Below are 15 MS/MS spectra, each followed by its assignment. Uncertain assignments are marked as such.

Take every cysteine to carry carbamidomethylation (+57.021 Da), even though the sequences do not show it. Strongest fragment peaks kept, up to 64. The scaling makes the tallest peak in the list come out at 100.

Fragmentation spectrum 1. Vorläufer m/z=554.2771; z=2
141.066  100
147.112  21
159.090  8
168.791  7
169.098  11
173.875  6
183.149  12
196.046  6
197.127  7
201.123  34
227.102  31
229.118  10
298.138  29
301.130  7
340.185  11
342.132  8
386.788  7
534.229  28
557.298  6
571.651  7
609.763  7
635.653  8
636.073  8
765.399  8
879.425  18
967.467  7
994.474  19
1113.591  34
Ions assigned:
147.112 y_1+
765.399 y_6+
879.425 y_7+
994.474 y_8+
229.118 b_2+
201.123 a_2+
159.090 immonium W
Call: LDNFDWVAK
Estimated probability: 0.80
Close rivals: none in contention

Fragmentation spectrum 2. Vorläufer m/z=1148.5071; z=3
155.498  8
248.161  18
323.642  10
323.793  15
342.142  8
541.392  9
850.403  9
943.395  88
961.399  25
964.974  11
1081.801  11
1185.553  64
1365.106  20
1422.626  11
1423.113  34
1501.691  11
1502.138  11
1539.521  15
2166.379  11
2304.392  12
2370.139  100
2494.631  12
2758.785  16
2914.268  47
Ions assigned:
248.161 y_2+
964.974 y_16++
2370.139 y_20+
1185.553 y_20++
1365.106 y_23++
1422.626 y_24++
1501.691 y_26++
Call: EAGPSSADDDEPQTDIDFYVDRDMINIADTK
Estimated probability: 0.60
Close rivals: none in contention

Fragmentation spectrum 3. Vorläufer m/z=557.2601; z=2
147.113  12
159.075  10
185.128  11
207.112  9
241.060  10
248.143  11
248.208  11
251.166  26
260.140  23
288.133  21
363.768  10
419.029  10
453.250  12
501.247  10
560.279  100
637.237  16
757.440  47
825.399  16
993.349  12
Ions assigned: nothing assigned
Call: unknown

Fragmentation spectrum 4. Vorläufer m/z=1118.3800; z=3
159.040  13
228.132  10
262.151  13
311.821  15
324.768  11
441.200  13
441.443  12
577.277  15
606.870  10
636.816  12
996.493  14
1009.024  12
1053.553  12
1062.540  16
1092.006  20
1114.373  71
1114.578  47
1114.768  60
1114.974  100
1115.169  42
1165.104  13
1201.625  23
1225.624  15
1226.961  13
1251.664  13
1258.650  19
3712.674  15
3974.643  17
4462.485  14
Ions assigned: nothing assigned
Call: unassigned

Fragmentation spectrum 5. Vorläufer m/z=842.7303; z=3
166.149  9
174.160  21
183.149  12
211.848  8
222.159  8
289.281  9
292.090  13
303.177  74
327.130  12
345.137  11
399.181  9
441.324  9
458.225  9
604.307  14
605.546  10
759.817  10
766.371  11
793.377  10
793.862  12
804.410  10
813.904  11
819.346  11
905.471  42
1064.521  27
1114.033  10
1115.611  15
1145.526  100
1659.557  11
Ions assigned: nothing assigned
Call: no peptide assigned

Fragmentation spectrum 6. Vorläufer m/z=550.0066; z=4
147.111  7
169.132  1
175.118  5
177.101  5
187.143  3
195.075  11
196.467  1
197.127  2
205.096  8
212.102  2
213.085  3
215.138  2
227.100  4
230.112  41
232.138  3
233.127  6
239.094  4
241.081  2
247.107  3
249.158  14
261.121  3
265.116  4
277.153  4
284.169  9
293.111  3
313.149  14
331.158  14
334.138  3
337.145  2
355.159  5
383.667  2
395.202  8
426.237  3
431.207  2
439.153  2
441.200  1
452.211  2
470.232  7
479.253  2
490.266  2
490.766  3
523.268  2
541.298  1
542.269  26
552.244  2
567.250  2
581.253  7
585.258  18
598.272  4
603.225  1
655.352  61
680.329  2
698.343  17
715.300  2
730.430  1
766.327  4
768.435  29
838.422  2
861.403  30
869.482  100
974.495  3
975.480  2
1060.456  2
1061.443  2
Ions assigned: nothing assigned
Call: no peptide assigned

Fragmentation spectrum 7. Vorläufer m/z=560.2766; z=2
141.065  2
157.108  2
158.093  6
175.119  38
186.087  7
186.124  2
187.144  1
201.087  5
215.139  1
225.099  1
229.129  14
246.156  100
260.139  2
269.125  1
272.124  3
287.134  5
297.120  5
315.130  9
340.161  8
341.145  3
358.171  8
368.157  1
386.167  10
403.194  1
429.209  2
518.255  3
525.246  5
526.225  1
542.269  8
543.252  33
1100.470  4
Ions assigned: nothing assigned
Call: no peptide assigned

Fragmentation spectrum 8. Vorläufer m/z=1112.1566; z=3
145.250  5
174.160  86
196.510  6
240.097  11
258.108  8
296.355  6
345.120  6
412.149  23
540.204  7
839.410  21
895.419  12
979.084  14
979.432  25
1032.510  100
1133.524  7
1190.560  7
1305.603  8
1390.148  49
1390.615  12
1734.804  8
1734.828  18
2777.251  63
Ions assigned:
839.410 y_7+
1190.560 y_10+
1734.828 y_15+
2777.251 y_27+
258.108 b_2+
240.097 b_2-H2O+
412.149 b_4-H2O+
540.204 b_5-H2O+
Call: EQGDQPAGAESGGEESAPATFQVHDGLFMTDR
Estimated probability: 0.60
Close rivals: none in contention

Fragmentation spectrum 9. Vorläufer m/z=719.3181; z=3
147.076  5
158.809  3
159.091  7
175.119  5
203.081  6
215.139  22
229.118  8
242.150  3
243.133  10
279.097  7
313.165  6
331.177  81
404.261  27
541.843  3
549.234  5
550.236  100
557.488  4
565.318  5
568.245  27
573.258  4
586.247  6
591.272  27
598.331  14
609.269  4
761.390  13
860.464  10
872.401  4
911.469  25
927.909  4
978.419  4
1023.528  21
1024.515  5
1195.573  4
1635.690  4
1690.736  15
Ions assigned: nothing assigned
Call: no peptide assigned

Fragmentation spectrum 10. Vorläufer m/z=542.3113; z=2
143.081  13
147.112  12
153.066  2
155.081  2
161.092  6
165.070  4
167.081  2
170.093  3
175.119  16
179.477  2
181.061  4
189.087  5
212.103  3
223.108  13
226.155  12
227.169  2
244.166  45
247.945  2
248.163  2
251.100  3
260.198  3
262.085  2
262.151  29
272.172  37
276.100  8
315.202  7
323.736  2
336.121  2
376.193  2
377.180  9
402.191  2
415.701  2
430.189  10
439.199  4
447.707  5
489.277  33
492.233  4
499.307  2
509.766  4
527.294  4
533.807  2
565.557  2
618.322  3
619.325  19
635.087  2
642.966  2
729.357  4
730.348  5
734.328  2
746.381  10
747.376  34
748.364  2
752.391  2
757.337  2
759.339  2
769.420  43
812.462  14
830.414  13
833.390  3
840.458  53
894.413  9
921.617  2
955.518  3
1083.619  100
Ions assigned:
147.112 y_1+
244.166 y_2+
315.202 y_3+
527.294 b_4+
769.420 b_6+
840.458 b_7+
226.155 y_2-H2O+
752.391 b_6-NH3+
812.462 a_7+
1083.619 precursor+
Call: RIQEIEAPK
Estimated probability: 0.25
Close rivals: RIQELEAPK - 0.25

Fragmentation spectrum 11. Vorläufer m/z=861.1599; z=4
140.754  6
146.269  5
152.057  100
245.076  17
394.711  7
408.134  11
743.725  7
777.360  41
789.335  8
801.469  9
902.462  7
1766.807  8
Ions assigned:
777.360 y_6+
245.076 b_2+
408.134 b_3+
Call: DEYIGGAFLNCITVPHQPLDPNNVDMQVER
Estimated probability: 0.60
Close rivals: none in contention

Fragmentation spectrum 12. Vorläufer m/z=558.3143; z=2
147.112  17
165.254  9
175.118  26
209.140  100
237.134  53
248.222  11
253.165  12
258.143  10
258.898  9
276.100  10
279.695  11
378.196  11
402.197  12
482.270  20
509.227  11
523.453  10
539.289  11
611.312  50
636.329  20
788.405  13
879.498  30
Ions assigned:
147.112 y_1+
378.196 y_4+
879.498 y_8+
237.134 b_2+
209.140 a_2+
Call: HVFILQSGSK
Estimated probability: 0.65
Close rivals: none in contention

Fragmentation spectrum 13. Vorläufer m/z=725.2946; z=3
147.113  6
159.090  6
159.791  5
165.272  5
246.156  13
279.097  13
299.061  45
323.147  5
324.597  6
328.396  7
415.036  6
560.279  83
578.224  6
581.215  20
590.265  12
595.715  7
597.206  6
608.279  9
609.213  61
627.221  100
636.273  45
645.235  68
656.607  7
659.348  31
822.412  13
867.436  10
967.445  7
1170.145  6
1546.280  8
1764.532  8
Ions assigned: nothing assigned
Call: unknown

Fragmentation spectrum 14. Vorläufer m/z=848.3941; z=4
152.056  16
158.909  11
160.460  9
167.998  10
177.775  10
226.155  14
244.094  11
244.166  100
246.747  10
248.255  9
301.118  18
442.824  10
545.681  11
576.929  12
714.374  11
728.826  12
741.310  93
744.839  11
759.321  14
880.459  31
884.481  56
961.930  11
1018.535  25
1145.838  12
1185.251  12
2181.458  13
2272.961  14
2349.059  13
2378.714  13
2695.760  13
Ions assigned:
244.166 y_2+
714.374 y_6+
884.481 y_8+
301.118 b_3+
226.155 y_2-H2O+
Call: GNEFFCEVDEEYIQDRFNLTGLNEQVPK
Estimated probability: 0.60
Close rivals: none in contention

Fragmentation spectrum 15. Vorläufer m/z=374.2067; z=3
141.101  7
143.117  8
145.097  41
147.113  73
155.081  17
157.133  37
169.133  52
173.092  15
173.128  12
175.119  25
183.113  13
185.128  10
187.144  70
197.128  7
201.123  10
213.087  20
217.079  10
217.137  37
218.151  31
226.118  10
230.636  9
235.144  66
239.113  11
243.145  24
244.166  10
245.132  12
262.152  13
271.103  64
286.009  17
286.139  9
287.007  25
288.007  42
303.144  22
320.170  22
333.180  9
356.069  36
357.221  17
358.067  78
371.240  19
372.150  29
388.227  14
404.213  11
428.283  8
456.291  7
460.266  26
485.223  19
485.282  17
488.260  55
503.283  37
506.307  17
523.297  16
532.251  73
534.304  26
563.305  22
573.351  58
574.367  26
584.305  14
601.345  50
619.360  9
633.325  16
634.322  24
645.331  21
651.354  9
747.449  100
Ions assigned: nothing assigned
Call: no peptide assigned

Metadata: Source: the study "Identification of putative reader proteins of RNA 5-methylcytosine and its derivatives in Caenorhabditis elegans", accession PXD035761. The sample was taken from Caenorhabditis elegans. Digestion was done with trypsin. For these measurements the instrument was Q Exactive. Charge deconvolution was applied to those fragments whose charge was readable.